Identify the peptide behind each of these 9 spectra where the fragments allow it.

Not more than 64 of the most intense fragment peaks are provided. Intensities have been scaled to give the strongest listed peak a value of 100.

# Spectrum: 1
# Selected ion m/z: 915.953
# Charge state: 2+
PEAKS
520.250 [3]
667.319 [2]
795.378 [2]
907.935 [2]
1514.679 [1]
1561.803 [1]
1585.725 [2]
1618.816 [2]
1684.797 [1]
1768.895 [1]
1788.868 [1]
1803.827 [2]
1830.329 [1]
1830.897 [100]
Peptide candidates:
- PDGHLFQVEYAQEAVK - 0.90
Ions assigned:
- 1561.80: y13
- 1618.82: y14
- 520.25: b5
- 667.32: b6
- 795.38: b7
- 1514.68: b13
- 1585.73: b14
- 1684.80: b15
- 1830.90: precursor

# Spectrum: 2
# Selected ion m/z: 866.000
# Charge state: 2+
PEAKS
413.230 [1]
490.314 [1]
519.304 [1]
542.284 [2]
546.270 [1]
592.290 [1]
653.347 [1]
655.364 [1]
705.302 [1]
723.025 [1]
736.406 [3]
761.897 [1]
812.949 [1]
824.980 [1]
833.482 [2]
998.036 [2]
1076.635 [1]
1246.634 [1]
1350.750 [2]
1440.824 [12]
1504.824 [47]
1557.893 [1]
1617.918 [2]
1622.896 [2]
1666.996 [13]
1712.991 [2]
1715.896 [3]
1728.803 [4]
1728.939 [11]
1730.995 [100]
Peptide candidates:
- LLPGHHLVTVM[Oxidation]LSGIK - 0.70
- anything else - 0.30
Ions assigned:
- 1076.64: y10
- 1350.75: y12
- 1504.82: y14
- 1617.92: y15
- 655.36: b6
- 736.41: b14 2+
- 1440.82: y14-CH4SO
- 1731.00: precursor
- 542.28: internal PGHHL

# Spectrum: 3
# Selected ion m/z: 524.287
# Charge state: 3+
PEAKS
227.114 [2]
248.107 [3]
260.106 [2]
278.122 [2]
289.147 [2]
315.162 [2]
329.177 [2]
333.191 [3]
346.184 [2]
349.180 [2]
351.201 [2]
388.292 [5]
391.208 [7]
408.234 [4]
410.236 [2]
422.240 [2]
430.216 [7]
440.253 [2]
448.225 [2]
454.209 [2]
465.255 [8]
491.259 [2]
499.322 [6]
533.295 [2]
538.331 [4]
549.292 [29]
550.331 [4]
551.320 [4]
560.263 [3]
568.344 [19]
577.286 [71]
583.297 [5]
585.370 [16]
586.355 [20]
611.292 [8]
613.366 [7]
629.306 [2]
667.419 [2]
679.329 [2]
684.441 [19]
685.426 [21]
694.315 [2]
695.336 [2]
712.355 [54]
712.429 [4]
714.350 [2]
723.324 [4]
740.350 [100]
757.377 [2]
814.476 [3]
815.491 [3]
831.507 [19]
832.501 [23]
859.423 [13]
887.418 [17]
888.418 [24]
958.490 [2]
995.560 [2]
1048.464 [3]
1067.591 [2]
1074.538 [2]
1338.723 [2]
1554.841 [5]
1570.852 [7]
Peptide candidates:
- SRFWYFVS[Dehydrated]QLKK - 0.90
Ions assigned:
- 388.29: y3
- 585.37: y5
- 684.44: y6
- 831.51: y7
- 391.21: b3
- 577.29: b4
- 289.15: b4 2+
- 740.35: b5
- 887.42: b6
- 499.32: y4-NH3
- 568.34: y5-NH3
- 667.42: y6-NH3
- 814.48: y7-NH3
- 227.11: b2-NH3
- 560.26: b4-NH3
- 723.32: b5-NH3
- 549.29: a4
- 712.36: a5
- 859.42: a6
- 1570.85: precursor
- 410.24: internal VS[Dehydrated]QL

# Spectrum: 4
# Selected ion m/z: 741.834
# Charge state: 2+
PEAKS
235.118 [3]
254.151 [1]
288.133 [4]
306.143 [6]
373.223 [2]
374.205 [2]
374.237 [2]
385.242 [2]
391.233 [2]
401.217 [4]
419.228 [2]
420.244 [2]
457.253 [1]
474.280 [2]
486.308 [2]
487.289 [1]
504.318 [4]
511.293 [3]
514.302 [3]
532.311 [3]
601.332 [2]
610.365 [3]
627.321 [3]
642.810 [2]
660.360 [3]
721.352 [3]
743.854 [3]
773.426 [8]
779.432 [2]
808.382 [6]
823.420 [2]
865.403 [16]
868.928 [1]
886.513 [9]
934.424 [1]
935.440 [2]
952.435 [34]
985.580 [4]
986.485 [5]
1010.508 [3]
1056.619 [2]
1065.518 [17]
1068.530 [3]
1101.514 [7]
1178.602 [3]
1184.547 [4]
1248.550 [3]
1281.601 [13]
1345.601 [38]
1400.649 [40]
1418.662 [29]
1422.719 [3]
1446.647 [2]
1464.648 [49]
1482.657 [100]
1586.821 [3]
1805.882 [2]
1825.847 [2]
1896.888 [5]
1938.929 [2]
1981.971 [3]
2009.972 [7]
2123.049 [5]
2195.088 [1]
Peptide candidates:
- HPM[Oxidation]DYYWWLR - 0.90
Ions assigned:
- 474.28: y3
- 660.36: y4
- 823.42: y5
- 986.49: y6
- 1101.51: y7
- 1248.55: y8
- 1345.60: y9
- 235.12: b2
- 457.25: y3-NH3
- 1184.55: y8-CH4SO
- 1281.60: y9-CH4SO
- 1482.66: precursor

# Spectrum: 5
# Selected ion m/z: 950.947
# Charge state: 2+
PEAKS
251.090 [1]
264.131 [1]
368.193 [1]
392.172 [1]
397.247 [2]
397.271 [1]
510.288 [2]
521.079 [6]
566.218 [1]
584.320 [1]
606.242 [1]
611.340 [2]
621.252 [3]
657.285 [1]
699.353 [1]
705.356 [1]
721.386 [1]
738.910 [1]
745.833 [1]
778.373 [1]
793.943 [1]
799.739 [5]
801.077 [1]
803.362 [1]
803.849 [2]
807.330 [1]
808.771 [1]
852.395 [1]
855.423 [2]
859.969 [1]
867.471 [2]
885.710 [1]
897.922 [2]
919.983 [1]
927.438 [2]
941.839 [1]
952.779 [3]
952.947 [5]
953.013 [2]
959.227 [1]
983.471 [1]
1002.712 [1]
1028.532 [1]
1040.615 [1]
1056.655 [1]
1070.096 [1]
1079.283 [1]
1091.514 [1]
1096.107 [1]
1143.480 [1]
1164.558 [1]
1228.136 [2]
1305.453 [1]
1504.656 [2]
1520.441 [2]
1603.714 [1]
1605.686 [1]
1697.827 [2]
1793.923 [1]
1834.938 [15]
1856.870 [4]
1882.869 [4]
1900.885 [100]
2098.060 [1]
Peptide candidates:
- TPVVVDFHAQWC[Carbamidomethyl]GPC[Carbamidomethyl]K - 0.70
- anything else - 0.30
Ions assigned:
- 621.25: y5
- 807.33: y6
- 1143.48: y9
- 1504.66: y12
- 1603.71: y13
- 397.25: b4
- 611.34: b6
- 1900.89: precursor

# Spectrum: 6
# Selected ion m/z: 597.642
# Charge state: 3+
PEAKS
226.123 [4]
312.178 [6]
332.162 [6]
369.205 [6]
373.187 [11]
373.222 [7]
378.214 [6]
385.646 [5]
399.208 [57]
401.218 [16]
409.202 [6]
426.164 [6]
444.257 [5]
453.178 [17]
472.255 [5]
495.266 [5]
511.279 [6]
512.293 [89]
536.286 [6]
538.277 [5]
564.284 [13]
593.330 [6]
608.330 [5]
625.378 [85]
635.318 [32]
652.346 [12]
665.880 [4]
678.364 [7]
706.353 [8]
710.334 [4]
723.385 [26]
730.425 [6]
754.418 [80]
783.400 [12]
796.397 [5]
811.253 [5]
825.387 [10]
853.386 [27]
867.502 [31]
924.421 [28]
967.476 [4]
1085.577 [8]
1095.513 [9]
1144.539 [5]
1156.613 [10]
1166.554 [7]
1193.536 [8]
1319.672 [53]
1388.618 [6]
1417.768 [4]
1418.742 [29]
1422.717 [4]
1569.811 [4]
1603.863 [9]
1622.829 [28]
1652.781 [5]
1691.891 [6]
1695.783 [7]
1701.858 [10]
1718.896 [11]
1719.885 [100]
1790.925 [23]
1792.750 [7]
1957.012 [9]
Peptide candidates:
- APGFVYAW[Dioxidation]LELISHR - 0.90
Ions assigned:
- 312.18: y2
- 399.21: y3
- 512.29: y4
- 625.38: y5
- 754.42: y6
- 867.50: y7
- 1085.58: y8
- 1156.61: y9
- 1319.67: y10
- 1418.74: y11
- 783.40: y12 2+
- 1622.83: y13
- 1719.89: y14
- 373.19: b4
- 472.26: b5
- 635.32: b6
- 706.35: b7
- 924.42: b8
- 1166.55: b10
- 495.27: y4-NH3
- 369.21: y6-NH3 2+
- 1701.86: y14-H2O
- 444.26: a5
- 678.36: a7
- 1790.93: precursor
- 332.16: internal W[Dioxidation]L
- 401.22: internal PGFV
- 453.18: internal YAW[Dioxidation]
- 564.28: internal PGFVY

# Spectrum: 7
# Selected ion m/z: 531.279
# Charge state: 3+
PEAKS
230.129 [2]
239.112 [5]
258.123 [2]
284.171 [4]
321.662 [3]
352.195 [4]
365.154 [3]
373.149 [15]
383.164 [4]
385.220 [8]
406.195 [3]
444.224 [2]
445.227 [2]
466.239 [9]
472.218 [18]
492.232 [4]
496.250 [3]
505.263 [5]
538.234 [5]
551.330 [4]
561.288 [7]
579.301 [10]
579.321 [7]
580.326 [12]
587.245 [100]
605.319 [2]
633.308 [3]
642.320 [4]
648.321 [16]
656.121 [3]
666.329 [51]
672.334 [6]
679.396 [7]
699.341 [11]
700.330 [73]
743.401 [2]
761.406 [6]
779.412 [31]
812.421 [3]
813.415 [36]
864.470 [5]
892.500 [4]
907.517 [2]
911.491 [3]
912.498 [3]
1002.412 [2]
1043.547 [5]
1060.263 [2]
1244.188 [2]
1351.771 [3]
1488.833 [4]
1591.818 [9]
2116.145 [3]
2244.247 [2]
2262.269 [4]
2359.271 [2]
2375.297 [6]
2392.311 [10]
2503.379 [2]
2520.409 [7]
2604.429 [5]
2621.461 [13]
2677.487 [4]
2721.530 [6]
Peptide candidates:
- QFD[Dehydrated]VDILISGHTHK - 0.50
- QFDVD[Dehydrated]ILISGHTHK - 0.35
- anything else - 0.15
Ions assigned for the leading candidate:
- 284.17: y2
- 385.22: y3
- 579.30: y5
- 666.33: y6
- 779.41: y7
- 892.50: y8
- 373.15: b3
- 472.22: b4
- 587.25: b5
- 700.33: b6
- 813.42: b7
- 561.29: y5-H2O
- 648.32: y6-H2O
- 761.41: y7-H2O
- 258.12: b2-H2O
- 444.22: a4
- 672.33: a6
- 1591.82: precursor
- 239.11: internal HT
- 383.16: internal SGHT

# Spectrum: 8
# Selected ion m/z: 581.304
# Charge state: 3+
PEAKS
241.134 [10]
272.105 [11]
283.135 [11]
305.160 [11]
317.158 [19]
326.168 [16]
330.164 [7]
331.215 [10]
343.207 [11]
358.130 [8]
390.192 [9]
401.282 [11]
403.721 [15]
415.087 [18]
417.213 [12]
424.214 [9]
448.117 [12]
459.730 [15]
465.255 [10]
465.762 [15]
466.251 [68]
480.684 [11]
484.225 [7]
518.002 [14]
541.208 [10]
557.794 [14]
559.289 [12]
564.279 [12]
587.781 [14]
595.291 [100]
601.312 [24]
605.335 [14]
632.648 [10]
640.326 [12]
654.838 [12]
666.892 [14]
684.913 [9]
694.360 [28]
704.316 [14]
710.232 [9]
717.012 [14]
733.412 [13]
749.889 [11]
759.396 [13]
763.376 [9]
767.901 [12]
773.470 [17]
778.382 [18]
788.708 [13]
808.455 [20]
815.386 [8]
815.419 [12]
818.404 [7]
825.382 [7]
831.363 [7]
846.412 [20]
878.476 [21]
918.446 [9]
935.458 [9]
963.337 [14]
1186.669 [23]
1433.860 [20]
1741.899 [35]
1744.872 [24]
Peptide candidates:
- PANFAVYTALVEPHGR - 0.90
Ions assigned:
- 466.25: y4
- 595.29: y5
- 694.36: y6
- 878.48: y8
- 283.14: b3
- 763.38: b7
- 935.46: b9
- 484.23: b5-NH3
- 846.41: b8-H2O
- 918.45: b9-NH3
- 1741.90: precursor
- 326.17: internal VEP

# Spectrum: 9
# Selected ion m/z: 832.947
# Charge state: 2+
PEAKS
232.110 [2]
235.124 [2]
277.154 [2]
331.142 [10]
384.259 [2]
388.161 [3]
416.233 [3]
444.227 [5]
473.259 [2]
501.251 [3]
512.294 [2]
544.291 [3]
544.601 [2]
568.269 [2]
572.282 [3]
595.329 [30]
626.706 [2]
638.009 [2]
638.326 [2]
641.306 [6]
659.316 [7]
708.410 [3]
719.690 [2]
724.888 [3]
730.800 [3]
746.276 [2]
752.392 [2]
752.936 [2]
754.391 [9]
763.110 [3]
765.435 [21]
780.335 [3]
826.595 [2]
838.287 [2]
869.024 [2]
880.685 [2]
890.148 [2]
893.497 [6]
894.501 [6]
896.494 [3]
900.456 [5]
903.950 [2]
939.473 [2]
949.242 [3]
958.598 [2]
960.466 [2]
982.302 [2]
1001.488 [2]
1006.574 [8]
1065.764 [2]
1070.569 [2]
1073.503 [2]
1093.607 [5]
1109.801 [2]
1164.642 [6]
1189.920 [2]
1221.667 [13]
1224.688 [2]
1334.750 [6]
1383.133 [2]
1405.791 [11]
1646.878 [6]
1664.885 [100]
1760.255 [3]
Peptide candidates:
- C[Carbamidomethyl]VALGASIQGLPSHVR - 0.99
Ions assigned:
- 595.33: y5
- 708.41: y6
- 765.44: y7
- 893.50: y8
- 1006.57: y9
- 1093.61: y10
- 1164.64: y11
- 1221.67: y12
- 1334.75: y13
- 1405.79: y14
- 752.94: y15 2+
- 331.14: b3
- 444.23: b4
- 501.25: b5
- 572.28: b6
- 659.32: b7
- 900.46: b9
- 1070.57: b11
- 641.31: b7-H2O
- 754.39: b8-H2O
- 939.47: b10-H2O
- 232.11: a2
- 416.23: a4
- 544.29: a6
- 1664.89: precursor
- 894.50: y8 iso1

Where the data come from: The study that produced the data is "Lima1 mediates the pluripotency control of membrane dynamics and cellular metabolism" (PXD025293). The sample was prepared from Mus musculus. Proteins were cut into peptides with trypsin. The measurements were made on timsTOF Pro. Note that fragments of known charge are reported as if singly charged.